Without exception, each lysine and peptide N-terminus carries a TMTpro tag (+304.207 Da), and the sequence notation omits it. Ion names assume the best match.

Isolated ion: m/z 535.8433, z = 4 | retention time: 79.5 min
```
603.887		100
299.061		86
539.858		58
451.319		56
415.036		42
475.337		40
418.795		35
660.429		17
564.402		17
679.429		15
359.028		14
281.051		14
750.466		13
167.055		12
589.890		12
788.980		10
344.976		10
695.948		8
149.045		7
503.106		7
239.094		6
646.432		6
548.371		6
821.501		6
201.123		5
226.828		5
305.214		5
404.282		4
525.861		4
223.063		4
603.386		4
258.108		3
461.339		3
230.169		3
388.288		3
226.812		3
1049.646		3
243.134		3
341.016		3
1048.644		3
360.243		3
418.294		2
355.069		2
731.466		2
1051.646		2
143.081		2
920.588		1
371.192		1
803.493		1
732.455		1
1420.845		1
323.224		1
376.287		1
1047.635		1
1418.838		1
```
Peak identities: int AA 143.081; int LE 243.134; int EQ 258.108; intact tag 305.214; int LEQ 371.192; a(1) 376.287; b(1) 404.282; b(2)++ 418.795; y(1) 451.319; b(3)++ 475.337; b(4)++ 539.858; y(2) 564.402; b(5)++ 603.887; b(6)++ 660.429; y(3) 679.429; b(7)++ 695.948; b(8)++ 731.466; y(4)-H2O 732.455; y(4) 750.466; b(9)++ 788.980; y(5)-H2O 803.493; y(5) 821.501
Suggested sequence: VKLEQIAADIK
Confidence: 0.99
Mods: only the fixed ones | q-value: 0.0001 | Residues the ladder does not order: none

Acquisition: Digestion protease: trypsin. Note that the instrument was Orbitrap Fusion Lumos.